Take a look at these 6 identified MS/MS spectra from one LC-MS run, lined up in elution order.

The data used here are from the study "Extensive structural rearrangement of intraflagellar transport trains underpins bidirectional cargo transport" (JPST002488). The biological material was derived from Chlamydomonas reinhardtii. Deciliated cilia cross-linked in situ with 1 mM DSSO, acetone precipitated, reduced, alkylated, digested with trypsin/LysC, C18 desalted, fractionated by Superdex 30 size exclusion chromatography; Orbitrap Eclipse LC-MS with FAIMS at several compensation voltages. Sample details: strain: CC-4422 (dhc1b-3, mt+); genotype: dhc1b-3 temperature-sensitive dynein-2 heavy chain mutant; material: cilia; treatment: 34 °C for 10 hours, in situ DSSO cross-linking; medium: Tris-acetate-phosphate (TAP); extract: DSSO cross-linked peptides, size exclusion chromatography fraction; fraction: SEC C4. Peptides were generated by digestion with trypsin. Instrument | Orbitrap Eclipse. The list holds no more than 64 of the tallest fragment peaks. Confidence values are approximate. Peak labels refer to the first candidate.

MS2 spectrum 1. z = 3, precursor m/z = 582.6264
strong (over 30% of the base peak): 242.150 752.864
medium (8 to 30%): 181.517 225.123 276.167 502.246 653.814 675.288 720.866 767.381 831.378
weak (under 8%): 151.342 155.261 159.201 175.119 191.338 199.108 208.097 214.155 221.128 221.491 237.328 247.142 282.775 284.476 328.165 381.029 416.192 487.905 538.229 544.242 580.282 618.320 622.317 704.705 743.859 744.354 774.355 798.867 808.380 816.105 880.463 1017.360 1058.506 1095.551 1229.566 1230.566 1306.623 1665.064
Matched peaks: 175.119 = y1 +R, 276.167 = y2 +T, 538.229 = y4 +M(ox)D, 675.288 = y5 +H, 774.355 = y6 +V, 831.378 = y7 +G, 416.192 = y7++, 1058.506 = y9 +NL, 580.282 = y10++ +T, 1306.623 = y11 +F, 653.814 = y11++, 752.864 = y13++ +PT, 502.246 = y13+++, 242.150 = b2 +LQ, 767.381 = y7-CH4SO, 880.463 = y8-CH4SO, 1095.551 = y10-CH4SO, 720.866 = y13-CH4SO++, 743.859 = y13-H2O++, 744.354 = y13-NH3++, 808.380 = y14-NH3++, 225.123 = b2-NH3, 214.155 = a2, 199.108 = PT internal
Best match: LQPTFTNLGVHM(ox)DTR, 99%
Calculated monoisotopic mass: 1744.8567 Da
From protein: Central pair complex 1 (CPC1, Q6J4H1)
Taxon: Chlamydomonas reinhardtii
Neutral mass: 1744.857 Da

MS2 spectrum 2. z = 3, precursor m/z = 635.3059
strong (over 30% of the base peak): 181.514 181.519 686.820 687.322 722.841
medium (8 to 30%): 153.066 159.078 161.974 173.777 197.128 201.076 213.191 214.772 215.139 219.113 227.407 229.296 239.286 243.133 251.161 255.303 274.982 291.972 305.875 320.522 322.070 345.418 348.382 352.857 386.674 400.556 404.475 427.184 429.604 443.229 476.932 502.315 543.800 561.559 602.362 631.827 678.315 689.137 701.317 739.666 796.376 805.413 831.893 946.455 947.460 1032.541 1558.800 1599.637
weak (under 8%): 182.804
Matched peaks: 251.161 = y4++, 602.362 = y5 +T, 946.455 = y9, 686.820 = y13++, 243.133 = b2 +EL, 678.315 = y13-NH3++, 443.229 = b4-H2O, 215.139 = a2
Best match: ELAFAPDVDGGDDTPTRK, 90%
Calculated monoisotopic mass: 1902.8959 Da
From protein: 1,3-beta-glucan synthase (CHLRE_13g574900v5, A0A2K3CZX6)
Taxon: Chlamydomonas reinhardtii
Neutral mass: 1902.896 Da

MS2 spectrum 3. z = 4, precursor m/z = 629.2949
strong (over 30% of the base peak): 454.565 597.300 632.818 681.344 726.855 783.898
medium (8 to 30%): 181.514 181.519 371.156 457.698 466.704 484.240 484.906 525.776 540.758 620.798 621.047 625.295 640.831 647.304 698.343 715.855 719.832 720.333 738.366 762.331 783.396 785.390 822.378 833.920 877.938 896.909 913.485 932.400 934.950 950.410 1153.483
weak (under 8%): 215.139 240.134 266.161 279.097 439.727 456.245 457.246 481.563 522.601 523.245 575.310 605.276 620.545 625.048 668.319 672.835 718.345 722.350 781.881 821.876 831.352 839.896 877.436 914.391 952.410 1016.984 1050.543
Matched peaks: 439.727 = y7++, 540.758 = y9++ +SD, 597.300 = y10++ +L, 632.818 = y11++ +A, 681.344 = y12++ +P, 454.565 = y12+++, 738.366 = y13++ +N, 781.881 = y14++ +S, 722.350 = b6, 952.410 = b8 +DD, 1153.483 = b10 +SN, 896.909 = b16++, 672.835 = y12-NH3++, 240.134 = b2-H2O, 605.276 = b5-H2O, 484.240 = PALSD internal
Best match: EKMFSVDDSNPALSDRSPESFR, 90%
Calculated monoisotopic mass: 2513.1493 Da
From protein: Intraflagellar transport protein 121 (CHLRE_11g475000v5, A8JFR3)
Taxon: Chlamydomonas reinhardtii
Neutral mass: 2513.150 Da

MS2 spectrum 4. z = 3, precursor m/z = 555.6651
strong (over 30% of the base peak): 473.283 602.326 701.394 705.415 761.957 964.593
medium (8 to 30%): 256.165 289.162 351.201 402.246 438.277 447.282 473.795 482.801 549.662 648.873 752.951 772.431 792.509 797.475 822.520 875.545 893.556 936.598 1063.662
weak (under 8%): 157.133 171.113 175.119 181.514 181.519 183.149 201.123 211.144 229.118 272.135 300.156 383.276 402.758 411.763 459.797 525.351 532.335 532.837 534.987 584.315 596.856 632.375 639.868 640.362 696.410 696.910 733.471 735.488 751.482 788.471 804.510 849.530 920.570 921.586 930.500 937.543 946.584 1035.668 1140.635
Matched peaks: 175.119 = y1 +R, 289.162 = y2 +N, 402.246 = y3 +L, 473.283 = y4 +A, 602.326 = y5 +E, 701.394 = y6 +V, 351.201 = y6++, 772.431 = y7 +A, 930.500 = y9 +GT, 1140.635 = y11 +PL, 648.873 = y12++ +R, 705.415 = y13++ +I, 761.957 = y14++ +L, 797.475 = y15++ +A, 256.165 = b3 +AAL, 525.351 = b5 +IR, 735.488 = b7 +PL, 792.509 = b8 +G, 893.556 = b9 +T, 447.282 = b9++, 964.593 = b10 +A, 482.801 = b10++, 1063.662 = b11 +V, 532.335 = b11++, 596.856 = b12++ +E, 632.375 = b13++ +A, 272.135 = y2-NH3, 584.315 = y5-H2O, 639.868 = y12-H2O++, 640.362 = y12-NH3++, 696.410 = y13-H2O++, 752.951 = y14-H2O++, 788.471 = y15-H2O++, 875.545 = b9-H2O, 438.277 = b9-H2O++, 946.584 = b10-H2O, 473.795 = b10-H2O++, 936.598 = a10, 1035.668 = a11, 549.662 = prec-H2O+++, 171.113 = LG internal, 183.149 = PL-CO internal, 201.123 = VE-CO internal, 211.144 = PL internal, 229.118 = VE internal, 300.156 = AVE internal, 383.276 = LIR internal, 532.837 = b11++ M+1, 696.910 = y13-H2O++ M+1
Best match: AALIRPLGTAVEALNR, 99%
Calculated monoisotopic mass: 1663.9733 Da
From protein: Cilia- and flagella-associated protein 46 (CFAP46, A8ICS9)
Taxon: Chlamydomonas reinhardtii
Neutral mass: 1663.973 Da

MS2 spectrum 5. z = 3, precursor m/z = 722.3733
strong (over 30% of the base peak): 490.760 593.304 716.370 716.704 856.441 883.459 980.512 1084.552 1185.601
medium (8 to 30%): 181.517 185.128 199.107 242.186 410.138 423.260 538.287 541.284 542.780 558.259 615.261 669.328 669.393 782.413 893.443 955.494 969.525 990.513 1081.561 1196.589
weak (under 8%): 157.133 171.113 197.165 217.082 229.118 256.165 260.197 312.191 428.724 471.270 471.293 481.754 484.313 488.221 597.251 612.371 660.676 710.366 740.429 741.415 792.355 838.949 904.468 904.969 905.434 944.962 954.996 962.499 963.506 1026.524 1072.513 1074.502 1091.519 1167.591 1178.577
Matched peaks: 260.197 = y2 +IK, 423.260 = y3 +Y, 538.287 = y4 +D, 669.328 = y5 +M, 782.413 = y6 +I, 883.459 = y7 +T, 980.512 = y8 +P, 490.760 = y8++, 1081.561 = y9 +T, 541.284 = y9++, 1196.589 = y10 +D, 242.186 = b2 +LK, 484.313 = b4 +LE, 612.371 = b5 +Q, 741.415 = b6 +E, 856.441 = b7 +D, 428.724 = b7++, 969.525 = b8 +I, 1084.552 = b9 +D, 542.780 = b9++, 1185.601 = b10 +T, 593.304 = b10++, 962.499 = y8-H2O, 481.754 = y8-H2O++, 1178.577 = y10-H2O, 1167.591 = b10-H2O, 716.370 = prec-H2O+++, 716.704 = prec-NH3+++, 171.113 = TP-CO internal, 199.107 = TP internal, 217.082 = DT internal, 229.118 = DI internal, 312.191 = PTI internal, 410.138 = MDY internal, 558.259 = PTIMD internal, 963.506 = y8-H2O M+1
Best match: LKLEQEDIDTPTIMDYIK, 99%
Calculated monoisotopic mass: 2164.0973 Da
From protein: Cilia- and flagella-associated protein 263 (CHLRE_17g717150v5, A0A2K3CQ22)
Taxon: Chlamydomonas reinhardtii
Neutral mass: 2164.098 Da
Likely also present: LAATMNFRFPQFAPTPLNK, 3+, precursor 722.05. Ions: 185.128 = b2, 256.165 = b3, 471.293 = y4, 669.393 = y6, 740.429 = y7

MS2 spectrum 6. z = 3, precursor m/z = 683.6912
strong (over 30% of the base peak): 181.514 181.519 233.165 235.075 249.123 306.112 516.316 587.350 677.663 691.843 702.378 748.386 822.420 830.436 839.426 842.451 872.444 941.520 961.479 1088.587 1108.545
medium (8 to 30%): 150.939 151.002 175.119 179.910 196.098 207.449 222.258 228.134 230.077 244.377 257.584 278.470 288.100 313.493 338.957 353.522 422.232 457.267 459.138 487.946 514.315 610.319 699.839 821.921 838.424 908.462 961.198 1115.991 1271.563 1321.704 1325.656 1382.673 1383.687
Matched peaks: 175.119 = y1 +R, 516.316 = y4 +LLD, 587.350 = y5 +A, 702.378 = y6 +D, 830.436 = y7 +Q, 961.479 = y8 +M, 1108.545 = y9 +F, 514.315 = b4, 842.451 = b7 +VND, 941.520 = b8 +V, 1088.587 = b9 +F, 610.319 = b10++ +M
Best match: RPFLVNDVFMQDALLDR, 99%
Calculated monoisotopic mass: 2048.0513 Da
From protein: Inositol hexakisphosphate and diphosphoinositol-pentakisphosphate kinase (CHLRE_03g185500v5, A0A2K3DY21)
Taxon: Chlamydomonas reinhardtii
Neutral mass: 2048.052 Da